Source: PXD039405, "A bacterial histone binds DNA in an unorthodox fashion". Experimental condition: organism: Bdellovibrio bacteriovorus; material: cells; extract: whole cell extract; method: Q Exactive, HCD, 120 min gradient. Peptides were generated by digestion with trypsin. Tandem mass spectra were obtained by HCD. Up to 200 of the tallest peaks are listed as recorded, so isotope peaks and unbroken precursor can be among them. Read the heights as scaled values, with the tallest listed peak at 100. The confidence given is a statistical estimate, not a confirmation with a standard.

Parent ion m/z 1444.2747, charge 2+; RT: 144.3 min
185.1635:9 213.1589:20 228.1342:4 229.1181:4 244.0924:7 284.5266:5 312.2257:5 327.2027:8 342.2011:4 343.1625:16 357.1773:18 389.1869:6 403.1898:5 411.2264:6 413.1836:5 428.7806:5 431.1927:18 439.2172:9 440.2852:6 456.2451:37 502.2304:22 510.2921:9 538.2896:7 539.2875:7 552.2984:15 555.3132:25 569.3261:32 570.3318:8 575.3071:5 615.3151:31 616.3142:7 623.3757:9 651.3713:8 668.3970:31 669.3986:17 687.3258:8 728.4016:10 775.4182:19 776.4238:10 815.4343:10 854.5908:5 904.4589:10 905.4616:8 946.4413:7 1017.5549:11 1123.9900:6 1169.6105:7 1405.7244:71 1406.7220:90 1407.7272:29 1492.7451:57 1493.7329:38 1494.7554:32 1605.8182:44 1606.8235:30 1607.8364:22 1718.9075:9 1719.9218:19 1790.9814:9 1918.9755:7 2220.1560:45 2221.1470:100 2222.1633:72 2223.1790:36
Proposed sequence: VLVENLPGFEAILSPQYIESLDELAK [99%]
Elemental formula: C133H211N29O42
Theoretical neutral mass: 2886.5266 Da
Error: +2.8 ppm
Backbone bonds with an ion: 13 of 25
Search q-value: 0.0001
Organism: Bdellovibrio bacteriovorus
Residues the ladder does not order: V1-L2, E4-N5, P7-F9, E10-A11, P15-Y17, S20-L21, D22-K26
Assignments: 2221.1470 is y20 isotope | 1406.7220 is y12 isotope | 2222.1633 is y20 2nd isotope | 1405.7244 is y12 | 1492.7451 is y13 | 2220.1560 is y20 | 1605.8182 is y14 | 456.2451 is internal LVEN | 2223.1790 is y20 3rd isotope | 668.3970 is b6 | 615.3151 is internal PGFEAI | 1606.8235 is y14 isotope | 1407.7272 is y12 2nd isotope | 555.3132 is b5 | 1607.8364 is y14 2nd isotope | 502.2304 is internal PGFEA | 213.1589 is b2 | 775.4182 is y7 | 431.1927 is internal PGFE | 357.1773 is internal ENL | 669.3986 is b6 isotope | 343.1625 is internal VEN | 1017.5549 is y9 | 776.4238 is y7 isotope | 904.4589 is y8 | 1718.9075 is y15 | 185.1635 is a2 | 905.4616 is y8 isotope | 651.3713 is b6-NH3 | 1169.6105 is b11 | 616.3142 is internal PGFEAI isotope | 538.2896 is b5-NH3 | 244.0924 is internal EN | 1918.9755 is y17 | 575.3071 is y5 | 312.2257 is b3 | 229.1181 is internal VE | 342.2011 is internal LVE | 228.1342 is internal NL